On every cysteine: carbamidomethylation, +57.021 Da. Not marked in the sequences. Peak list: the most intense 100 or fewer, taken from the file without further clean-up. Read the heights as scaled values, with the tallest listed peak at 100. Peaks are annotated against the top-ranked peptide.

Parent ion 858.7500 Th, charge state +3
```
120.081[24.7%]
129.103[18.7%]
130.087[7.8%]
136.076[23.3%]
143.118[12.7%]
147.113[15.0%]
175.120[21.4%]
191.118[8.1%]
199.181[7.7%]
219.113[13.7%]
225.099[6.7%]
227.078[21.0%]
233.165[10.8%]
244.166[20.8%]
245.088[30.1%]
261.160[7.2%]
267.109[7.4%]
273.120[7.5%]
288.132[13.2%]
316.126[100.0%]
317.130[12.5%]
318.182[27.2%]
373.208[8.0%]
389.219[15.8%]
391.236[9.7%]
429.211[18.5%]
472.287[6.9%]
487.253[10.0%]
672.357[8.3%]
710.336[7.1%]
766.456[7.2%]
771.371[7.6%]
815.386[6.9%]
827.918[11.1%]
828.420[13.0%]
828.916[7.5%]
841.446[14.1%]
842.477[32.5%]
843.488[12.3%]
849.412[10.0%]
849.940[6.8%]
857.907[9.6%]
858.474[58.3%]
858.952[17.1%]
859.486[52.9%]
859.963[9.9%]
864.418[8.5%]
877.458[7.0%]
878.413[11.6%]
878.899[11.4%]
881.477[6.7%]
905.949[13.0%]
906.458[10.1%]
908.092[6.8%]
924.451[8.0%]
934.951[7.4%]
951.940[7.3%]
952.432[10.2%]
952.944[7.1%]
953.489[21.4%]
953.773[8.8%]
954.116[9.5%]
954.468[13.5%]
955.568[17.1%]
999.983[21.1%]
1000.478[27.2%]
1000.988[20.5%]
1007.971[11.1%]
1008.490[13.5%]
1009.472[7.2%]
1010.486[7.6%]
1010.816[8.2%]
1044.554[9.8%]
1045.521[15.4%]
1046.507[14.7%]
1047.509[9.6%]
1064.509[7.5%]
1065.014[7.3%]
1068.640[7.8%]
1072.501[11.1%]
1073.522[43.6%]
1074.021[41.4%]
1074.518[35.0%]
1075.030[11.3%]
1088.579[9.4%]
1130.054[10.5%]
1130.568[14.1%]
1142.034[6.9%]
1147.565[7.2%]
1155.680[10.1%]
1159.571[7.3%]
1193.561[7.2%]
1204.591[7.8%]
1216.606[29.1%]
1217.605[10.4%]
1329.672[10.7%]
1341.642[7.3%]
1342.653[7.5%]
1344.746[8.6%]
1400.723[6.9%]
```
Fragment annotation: 147.113 -> y1, 244.166 -> y2, 391.236 -> y3, 953.489 -> y8, 1147.565 -> y10, 1204.591 -> y11, 1341.642 -> y12, 771.371 -> y14^2, 827.918 -> y15^2, 877.458 -> y16^2, 905.949 -> y17^2, 999.983 -> y19^2, 1073.522 -> y20^2, 1130.054 -> y21^2, 245.088 -> b2, 316.126 -> b3, 429.211 -> b4, 129.103 -> y1-18, 130.087 -> y1-17, 1064.509 -> y20-18^2, 227.078 -> b2-18, 288.132 -> a3, 318.182 -> int(IFG), 389.219 -> int(AIFG), 120.081 -> imm(F), 317.130 -> b3+i, 828.420 -> y15^2+i, 828.916 -> y15^2+2i, 906.458 -> y17^2+i, 1000.478 -> y19^2+i, 1000.988 -> y19^2+2i, 1065.014 -> y20-18^2+i, 1074.021 -> y20^2+i, 1074.518 -> y20^2+2i, 1342.653 -> y12+i
Call: [Carbamyl]-SNAIFGMGVLAEHGGHPAQEHFPK
ID confidence: near certain
Alternatives: -
Modified residues: carbamylation on the N-terminus
Molecular formula: C114H168N34O33S
Monoisotopic mass: 2573.2234 Da
Precursor mass error: +1.9 ppm
Bond coverage: 15 of 23
Organism: Homo sapiens
Neutral mass: 2573.228 Da
Stretches of unproven order: S1-N2, G6-M7, A11-E12, G15-H16, P17-H21

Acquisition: The sample material stems from Homo sapiens. Conditions of this sample: run type: fraction series; strain: HEK293; material: cells; dose: 250 µg peptide; fraction: 05. Proteins were cut into peptides with trypsin. The data were collected using HCD fragmentation.